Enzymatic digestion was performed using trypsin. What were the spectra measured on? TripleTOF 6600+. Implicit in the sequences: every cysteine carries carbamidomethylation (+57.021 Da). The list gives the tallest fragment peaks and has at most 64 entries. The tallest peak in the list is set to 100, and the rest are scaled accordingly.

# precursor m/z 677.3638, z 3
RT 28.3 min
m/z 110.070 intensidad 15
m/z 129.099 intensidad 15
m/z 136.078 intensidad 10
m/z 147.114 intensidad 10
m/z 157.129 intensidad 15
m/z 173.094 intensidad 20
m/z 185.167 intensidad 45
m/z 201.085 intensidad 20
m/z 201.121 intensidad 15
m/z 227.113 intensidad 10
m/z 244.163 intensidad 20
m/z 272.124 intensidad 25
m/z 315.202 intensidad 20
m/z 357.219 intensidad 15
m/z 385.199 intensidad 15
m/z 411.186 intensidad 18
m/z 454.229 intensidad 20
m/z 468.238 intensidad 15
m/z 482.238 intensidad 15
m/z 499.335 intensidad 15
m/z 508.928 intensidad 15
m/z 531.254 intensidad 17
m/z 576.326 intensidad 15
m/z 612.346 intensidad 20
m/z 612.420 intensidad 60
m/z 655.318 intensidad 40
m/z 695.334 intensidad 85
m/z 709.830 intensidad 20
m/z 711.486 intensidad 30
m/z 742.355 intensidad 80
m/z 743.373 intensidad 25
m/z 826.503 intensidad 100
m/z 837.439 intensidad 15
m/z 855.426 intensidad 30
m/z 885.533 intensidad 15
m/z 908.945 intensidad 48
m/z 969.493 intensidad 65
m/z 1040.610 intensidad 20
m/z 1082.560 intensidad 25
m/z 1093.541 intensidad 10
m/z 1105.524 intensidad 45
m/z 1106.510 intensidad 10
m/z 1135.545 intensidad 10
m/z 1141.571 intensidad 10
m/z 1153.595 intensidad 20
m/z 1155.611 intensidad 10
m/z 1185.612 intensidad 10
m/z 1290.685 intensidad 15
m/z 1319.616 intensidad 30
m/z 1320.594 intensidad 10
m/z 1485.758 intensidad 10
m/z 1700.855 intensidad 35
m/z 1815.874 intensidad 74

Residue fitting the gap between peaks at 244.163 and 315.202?
Gap 71.039: alanine (A), residue mass 71.037.

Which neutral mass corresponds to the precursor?
2029.070 Da. Working: subtract the proton mass 1.00728 from the m/z, then multiply by 3.

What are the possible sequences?
DLTHVEPPTDVDVILAAPK (0.99)

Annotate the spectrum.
{"imm(H)": 110.070, "y1": 147.114, "a2": 201.121, "y2": 244.163, "y3": 315.202, "internal-PPTD": 411.186, "y6": 612.420, "b6": 695.334, "b13++": 709.830, "y7": 711.486, "y8": 826.503, "y10": 1040.610, "b10": 1105.524, "b12": 1319.616}